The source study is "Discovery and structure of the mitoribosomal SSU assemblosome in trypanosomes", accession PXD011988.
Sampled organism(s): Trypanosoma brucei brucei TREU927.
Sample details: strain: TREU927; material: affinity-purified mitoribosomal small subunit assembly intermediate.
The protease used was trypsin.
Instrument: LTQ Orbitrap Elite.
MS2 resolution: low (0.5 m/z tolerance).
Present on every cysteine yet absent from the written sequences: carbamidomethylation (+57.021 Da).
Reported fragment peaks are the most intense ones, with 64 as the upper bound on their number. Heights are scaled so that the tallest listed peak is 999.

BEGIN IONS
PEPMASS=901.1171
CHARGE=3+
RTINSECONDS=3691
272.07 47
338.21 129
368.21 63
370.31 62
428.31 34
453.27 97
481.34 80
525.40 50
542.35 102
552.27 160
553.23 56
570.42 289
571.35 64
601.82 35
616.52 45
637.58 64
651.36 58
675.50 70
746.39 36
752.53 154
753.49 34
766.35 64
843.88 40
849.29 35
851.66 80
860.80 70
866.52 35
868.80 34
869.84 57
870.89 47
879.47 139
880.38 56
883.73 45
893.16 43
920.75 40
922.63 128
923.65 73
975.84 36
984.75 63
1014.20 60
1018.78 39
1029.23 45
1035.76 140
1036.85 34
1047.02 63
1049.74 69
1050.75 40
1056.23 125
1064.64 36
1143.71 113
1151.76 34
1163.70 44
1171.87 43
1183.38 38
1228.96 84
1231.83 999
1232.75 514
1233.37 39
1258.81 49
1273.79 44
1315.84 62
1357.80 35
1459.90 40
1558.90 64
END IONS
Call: LVNTYGQAAVNAALGDPWNATDNVAR - 0.90
Mods: none | Chemical formula: C117H181N35O39 | Monoisotopic mass: 2700.3256 Da | Precursor mass error: +1.4 ppm | Matched intensity: 17% | Cleavages seen: 10 of 25 | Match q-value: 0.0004 | Protein: Uncharacterized protein (Tb03.26J7.200, Q580M9) | Location: 126-151 | Taxon: Trypanosoma brucei
Ion assignments: y6++ at 338.21, b4 at 428.31, b13++ at 637.58, y6 at 675.50, y7 at 746.39, b20++ at 1014.20, y21++ at 1056.23, b21++ at 1064.64, y10 at 1143.71, b24++ at 1228.96, y11 at 1258.81, b13 at 1273.79, y12 at 1315.84, b16 at 1558.90